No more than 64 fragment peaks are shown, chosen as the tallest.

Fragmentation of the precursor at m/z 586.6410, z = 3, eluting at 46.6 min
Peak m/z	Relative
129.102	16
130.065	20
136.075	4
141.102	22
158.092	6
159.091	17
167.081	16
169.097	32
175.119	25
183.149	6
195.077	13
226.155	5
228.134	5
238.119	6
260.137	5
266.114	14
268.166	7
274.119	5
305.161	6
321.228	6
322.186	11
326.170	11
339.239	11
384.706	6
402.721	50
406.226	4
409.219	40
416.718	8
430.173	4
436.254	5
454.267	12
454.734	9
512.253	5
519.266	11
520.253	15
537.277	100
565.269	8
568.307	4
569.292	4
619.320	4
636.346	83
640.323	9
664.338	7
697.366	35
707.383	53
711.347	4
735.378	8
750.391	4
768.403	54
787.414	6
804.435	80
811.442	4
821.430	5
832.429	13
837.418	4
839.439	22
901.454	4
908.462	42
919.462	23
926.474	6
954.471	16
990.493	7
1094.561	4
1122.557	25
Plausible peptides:
#1 KPIDWGAAS[Formyl]PAVQSFR	0.90
Chemical formula: C80H120N22O23
Calculated mass: 1756.8897 Da
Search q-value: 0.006
Protein match: Gamma-crystallin S (CRYGS, P22914)
Location: 159-174
Taxon: Homo sapiens
Observed mass: 1756.901 Da
Stretches of unproven order: K1-P2, W5-G6
Fragment ions:
175.119 y1+
322.186 y2+
409.219 y3+
537.277 y4+
636.346 y5+
707.383 y6+
804.435 y7+
402.721 y7++
919.462 y8+
990.493 y9+
226.155 b2+
339.239 b3+
454.267 b4+
697.366 b6+
768.403 b7+
384.706 b7++
839.439 b8+
954.471 b9+
1122.557 b11+
158.092 y1-NH3+
305.161 y2-NH3+
519.266 y4-H2O+
520.253 y4-NH3+
260.137 y4-H2O++
619.320 y5-NH3+
787.414 y7-NH3+
901.454 y8-H2O+
321.228 b3-H2O+
436.254 b4-H2O+
750.391 b7-H2O+
821.430 b8-H2O+
811.442 a8+
926.474 a9+
1094.561 a11+
141.102 int. PA-CO
169.097 int. PA
228.134 int. VQ
268.166 int. PAV
326.170 int. PID
430.173 int. DWGA
512.253 int. PIDW
159.091 imm(W)

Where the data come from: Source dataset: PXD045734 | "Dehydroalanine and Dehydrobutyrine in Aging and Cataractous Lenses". The sample originates from Homo sapiens. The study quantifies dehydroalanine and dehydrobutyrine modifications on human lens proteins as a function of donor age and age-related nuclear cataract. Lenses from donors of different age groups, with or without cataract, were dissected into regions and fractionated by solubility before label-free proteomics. Recorded for this sample: material: lens fiber cells; extract: urea-insoluble fraction; lens region: outer nucleus. Proteolytic enzyme: trypsin. Spectra were recorded on Q Exactive using HCD fragmentation.